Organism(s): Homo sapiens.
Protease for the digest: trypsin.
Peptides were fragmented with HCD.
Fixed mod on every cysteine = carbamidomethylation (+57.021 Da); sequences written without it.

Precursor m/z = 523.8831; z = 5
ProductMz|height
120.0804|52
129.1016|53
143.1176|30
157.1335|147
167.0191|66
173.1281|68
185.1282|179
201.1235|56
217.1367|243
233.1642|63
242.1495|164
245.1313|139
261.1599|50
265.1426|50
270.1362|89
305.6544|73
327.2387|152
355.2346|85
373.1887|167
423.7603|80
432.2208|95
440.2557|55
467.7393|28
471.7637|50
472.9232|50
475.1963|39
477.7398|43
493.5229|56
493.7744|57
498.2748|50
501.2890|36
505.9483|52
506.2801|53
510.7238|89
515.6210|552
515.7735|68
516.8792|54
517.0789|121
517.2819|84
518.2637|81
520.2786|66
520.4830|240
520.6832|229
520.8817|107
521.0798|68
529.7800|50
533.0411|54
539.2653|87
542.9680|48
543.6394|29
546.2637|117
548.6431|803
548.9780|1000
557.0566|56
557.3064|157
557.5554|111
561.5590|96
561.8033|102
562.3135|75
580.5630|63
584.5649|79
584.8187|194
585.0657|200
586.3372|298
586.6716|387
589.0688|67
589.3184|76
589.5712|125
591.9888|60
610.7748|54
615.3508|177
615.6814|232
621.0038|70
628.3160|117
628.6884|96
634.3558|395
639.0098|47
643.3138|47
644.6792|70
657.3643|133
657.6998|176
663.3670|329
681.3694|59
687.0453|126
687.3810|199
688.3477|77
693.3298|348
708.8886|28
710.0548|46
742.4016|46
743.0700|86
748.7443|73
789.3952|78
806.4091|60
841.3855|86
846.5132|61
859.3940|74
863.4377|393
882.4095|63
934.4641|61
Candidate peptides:
#1 MIQPSASGSLVGRENELSAGLSKRK	good
Mods: none | Elemental formula: C109H191N35O37S | Monoisotopic mass: 2614.3861 Da | Mass error: -2.7 ppm | Share of listed intensity explained: 52% | Bond coverage: 10 of 24 | Species: Homo sapiens | Neutral mass: 2614.379 Da
Assigned peaks: y8 (846.5132) | y8^2 (423.7603) | y14^3 (515.6210) | y15^3 (548.6431) | y16^3 (586.3372) | y17^3 (615.3508) | y18^3 (634.3558) | y19^3 (663.3670) | y20^3 (687.0453) | b2 (245.1313) | b3 (373.1887) | b6 (628.3160) | b9 (859.3940) | y1-H2O (129.1016) | y12-H2O^2 (657.3643) | b5-H2O (539.2653) | b9-H2O (841.3855) | a2 (217.1367) | p-H2O^5 (520.2786) | p-NH3^5 (520.4830) | internal AGL (242.1495) | p-NH3^5 iso1 (520.6832) | p-NH3^5 iso2 (520.8817) | p-NH3^5 iso3 (521.0798) | y15^3 iso1 (548.9780) | y16^3 iso1 (586.6716) | y17^3 iso1 (615.6814) | y20^3 iso1 (687.3810)